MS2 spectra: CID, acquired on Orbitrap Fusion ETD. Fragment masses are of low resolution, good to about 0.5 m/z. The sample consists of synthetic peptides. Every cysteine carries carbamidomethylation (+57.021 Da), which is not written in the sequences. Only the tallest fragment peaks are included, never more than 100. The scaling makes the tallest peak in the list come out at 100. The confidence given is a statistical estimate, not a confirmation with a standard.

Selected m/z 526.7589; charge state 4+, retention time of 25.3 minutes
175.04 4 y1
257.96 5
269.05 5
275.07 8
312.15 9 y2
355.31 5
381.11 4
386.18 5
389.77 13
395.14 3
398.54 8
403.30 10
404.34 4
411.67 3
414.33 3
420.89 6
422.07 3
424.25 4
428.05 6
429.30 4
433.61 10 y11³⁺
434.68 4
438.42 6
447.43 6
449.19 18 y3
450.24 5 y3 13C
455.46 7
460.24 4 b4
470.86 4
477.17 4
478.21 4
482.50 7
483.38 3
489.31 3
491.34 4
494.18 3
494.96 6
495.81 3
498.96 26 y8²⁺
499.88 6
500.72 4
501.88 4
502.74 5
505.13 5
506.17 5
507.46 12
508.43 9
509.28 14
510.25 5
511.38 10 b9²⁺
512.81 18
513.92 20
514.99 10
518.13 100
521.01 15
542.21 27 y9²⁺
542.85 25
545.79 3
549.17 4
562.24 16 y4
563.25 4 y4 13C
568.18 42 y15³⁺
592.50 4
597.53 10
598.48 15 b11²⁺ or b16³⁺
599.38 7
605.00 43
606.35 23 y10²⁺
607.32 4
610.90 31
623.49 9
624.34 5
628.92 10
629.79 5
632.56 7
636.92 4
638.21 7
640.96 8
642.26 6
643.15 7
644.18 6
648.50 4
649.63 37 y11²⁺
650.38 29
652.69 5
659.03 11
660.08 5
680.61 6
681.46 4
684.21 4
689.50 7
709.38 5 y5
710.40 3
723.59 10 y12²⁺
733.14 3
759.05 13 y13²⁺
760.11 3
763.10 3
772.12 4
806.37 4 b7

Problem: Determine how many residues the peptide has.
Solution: Length: 18 residues.

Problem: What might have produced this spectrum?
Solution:
1. NQCGKAFSQSSSLFLHHR - 98%